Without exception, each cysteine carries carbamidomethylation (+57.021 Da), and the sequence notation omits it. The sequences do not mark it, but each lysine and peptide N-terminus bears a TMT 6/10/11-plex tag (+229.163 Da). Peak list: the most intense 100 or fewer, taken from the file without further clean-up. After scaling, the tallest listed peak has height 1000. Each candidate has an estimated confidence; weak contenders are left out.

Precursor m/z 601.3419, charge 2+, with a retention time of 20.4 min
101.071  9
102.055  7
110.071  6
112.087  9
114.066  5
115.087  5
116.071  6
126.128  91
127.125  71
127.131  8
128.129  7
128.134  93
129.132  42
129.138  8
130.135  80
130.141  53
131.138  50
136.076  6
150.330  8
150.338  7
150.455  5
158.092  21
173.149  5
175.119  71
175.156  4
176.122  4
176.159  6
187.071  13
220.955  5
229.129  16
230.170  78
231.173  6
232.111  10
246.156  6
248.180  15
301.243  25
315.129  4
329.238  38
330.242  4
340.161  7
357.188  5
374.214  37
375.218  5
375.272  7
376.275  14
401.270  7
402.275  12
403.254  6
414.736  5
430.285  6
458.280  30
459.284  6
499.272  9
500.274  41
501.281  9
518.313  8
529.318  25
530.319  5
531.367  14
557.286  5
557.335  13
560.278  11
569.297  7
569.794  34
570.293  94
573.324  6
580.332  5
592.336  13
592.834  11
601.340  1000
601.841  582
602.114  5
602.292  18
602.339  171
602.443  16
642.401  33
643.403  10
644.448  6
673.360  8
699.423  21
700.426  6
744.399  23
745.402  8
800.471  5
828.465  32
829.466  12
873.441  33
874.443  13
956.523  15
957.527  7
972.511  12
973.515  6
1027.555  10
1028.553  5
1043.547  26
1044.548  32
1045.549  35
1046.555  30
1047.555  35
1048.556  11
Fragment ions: 101.07 is immonium Q, 102.06 is immonium E, 112.09 is immonium R-NH3, 126.13 is reporter ion, 127.13 is reporter ion, 127.13 is reporter ion, 128.13 is reporter ion, 128.13 is reporter ion, 129.13 is reporter ion, 129.14 is reporter ion, 130.14 is reporter ion, 130.14 is reporter ion, 131.14 is reporter ion, 158.09 is y1-NH3, 175.12 is y1, 176.12 is y1+i, 229.13 is y2-NH3, 230.17 is tag ion, 231.17 is tag ion+i, 246.16 is y2, 301.24 is a1, 315.13 is internal-GEQ, 329.24 is b1, 330.24 is b1+i, 357.19 is y3-NH3, 374.21 is y3, 375.22 is y3+i, 430.29 is a2, 458.28 is b2, 459.28 is b2+i, 529.32 is b3, 530.32 is b3+i, 560.28 is y5, 592.34 is precursor-H2O²⁺, 592.83 is precursor-H2O²⁺+i, 601.34 is precursor²⁺, 601.84 is precursor²⁺+i, 602.34 is precursor²⁺+2i, 642.40 is b4, 643.40 is b4+i, 673.36 is y6, 699.42 is b5, 700.43 is b5+i, 744.40 is y7, 745.40 is y7+i, 800.47 is a6, 828.47 is b6, 829.47 is b6+i, 873.44 is y8, 874.44 is y8+i, 956.52 is b7, 957.53 is b7+i, 1027.56 is b8, 1028.55 is b8+i
Candidate: VEALGEQAR
Reliability: 0.99
Calculated monoisotopic mass: 1200.6665 Da
Precursor error: +2.3 ppm
Share of listed intensity explained: 82%
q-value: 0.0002
Protein: Amidohydrolase (E8L03_07510, A0ABX6NFH0)
Protein's organism: Oceanidesulfovibrio marinus
Measured neutral mass: 1200.669 Da
Order not shown by the fragments: none

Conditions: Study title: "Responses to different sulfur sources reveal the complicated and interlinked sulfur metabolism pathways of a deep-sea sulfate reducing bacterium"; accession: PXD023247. Origin (species): Oceanidesulfovibrio marinus. Experimental condition: run type: fraction series; strain: CS1; material: cells. Enzymatic digestion was performed using trypsin. The fragmentation method was HCD, and the measurements were made on Q Exactive Plus.